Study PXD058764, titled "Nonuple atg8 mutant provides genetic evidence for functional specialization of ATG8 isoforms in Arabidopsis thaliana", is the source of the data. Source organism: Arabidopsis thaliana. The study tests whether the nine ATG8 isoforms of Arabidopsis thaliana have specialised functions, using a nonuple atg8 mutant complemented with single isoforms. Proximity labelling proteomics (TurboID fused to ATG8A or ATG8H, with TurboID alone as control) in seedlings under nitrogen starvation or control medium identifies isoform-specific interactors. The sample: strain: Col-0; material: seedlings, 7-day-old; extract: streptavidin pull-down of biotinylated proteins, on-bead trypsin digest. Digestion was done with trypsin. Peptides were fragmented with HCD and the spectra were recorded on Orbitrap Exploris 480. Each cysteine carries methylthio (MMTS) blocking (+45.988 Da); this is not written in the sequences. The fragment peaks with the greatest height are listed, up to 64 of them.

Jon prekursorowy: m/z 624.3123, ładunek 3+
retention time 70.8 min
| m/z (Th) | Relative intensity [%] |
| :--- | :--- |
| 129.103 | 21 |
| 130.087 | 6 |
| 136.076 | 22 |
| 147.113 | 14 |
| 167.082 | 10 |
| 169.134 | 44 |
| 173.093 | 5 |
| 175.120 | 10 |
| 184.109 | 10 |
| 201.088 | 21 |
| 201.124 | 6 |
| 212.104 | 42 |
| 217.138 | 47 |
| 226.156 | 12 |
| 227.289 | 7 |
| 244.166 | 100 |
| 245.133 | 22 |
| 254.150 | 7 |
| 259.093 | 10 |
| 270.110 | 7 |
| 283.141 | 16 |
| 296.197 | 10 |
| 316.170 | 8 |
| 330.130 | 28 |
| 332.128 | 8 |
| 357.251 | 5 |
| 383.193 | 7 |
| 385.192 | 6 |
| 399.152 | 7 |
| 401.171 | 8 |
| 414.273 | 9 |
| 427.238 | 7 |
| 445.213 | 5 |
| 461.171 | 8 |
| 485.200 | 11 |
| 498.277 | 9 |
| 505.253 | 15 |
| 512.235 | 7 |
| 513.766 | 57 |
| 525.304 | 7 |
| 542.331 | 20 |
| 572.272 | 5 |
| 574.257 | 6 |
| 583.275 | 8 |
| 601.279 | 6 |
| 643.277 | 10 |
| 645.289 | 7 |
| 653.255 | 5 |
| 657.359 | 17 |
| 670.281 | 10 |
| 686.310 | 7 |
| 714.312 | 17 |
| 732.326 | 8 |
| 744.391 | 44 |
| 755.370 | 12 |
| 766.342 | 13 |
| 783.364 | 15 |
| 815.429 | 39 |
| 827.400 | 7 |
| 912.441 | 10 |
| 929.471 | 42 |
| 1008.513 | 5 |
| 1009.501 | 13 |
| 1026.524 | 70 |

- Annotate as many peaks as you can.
  129.103 -> y_1-H2O, 130.087 -> y_1-NH3, 147.113 -> y_1, 173.093 -> internal AE-CO, 184.109 -> internal PN-CO, 201.088 -> internal AE, 201.124 -> internal SL, 212.104 -> internal PN, 217.138 -> a_2, 226.156 -> y_2-H2O, 244.166 -> y_2, 245.133 -> b_2, 259.093 -> internal EE, 283.141 -> internal PNA, 316.170 -> b_3, 330.130 -> internal AEE, 332.128 -> internal MAE, 357.251 -> y_3, 401.171 -> internal AEEA, 414.273 -> y_4, 445.213 -> b_4, 461.171 -> internal MAEE, 485.200 -> internal PNASD, 505.253 -> y_10-NH3++, 513.766 -> y_10++, 525.304 -> y_5-NH3, 542.331 -> y_5, 574.257 -> b_5, 645.289 -> b_6, 657.359 -> y_6, 714.312 -> b_7-H2O, 732.326 -> b_7, 744.391 -> y_7, 815.429 -> y_8, 827.400 -> b_8-H2O, 912.441 -> y_9-NH3, 929.471 -> y_9, 1008.513 -> y_10-H2O, 1009.501 -> y_10-NH3, 1026.524 -> y_10

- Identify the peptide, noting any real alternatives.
  LMAEEASLPNASDQGLPK (99%)

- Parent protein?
  Protein SWOLLEN 1 (SWO1, F4JP43), residues 1360 to 1377; it is shared, with other genes numbering 5.